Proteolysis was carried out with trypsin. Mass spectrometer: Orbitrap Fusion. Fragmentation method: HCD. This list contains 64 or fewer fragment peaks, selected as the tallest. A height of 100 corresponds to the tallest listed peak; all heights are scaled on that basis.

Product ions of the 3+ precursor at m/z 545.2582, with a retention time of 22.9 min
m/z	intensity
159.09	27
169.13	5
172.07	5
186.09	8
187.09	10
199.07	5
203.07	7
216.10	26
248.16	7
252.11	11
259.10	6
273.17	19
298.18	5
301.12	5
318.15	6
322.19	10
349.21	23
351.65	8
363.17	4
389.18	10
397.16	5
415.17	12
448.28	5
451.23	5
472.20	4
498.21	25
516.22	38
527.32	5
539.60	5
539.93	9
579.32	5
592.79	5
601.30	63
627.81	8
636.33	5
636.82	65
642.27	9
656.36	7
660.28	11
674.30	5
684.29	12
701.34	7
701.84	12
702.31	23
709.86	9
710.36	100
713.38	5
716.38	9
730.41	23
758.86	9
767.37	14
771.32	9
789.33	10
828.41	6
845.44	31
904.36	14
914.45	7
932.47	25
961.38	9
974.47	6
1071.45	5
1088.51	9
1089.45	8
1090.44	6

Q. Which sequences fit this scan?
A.
#1 HNYTWSDGQPVTTK	0.99

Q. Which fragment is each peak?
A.
y2+ 248.16
y3+ 349.21
y4+ 448.28
y5++ 273.17
y7+ 730.41
y8+ 845.44
y9+ 932.47
b2+ 252.11
b3+ 415.17
b4+ 516.22
b5+ 702.31
b5++ 351.65
b6+ 789.33
b7+ 904.36
b8+ 961.38
y5-H2O+ 527.32
y6-NH3+ 656.36
y7-NH3+ 713.38
y8-NH3+ 828.41
y9-H2O+ 914.45
y11-H2O++ 601.30
b3-H2O+ 397.16
b4-H2O+ 498.21
b5-H2O+ 684.29
b6-H2O+ 771.32
a5+ 674.30
internal GQ 186.09
internal SD 203.07
internal PVT 298.18
internal DGQ 301.12
imm. W 159.09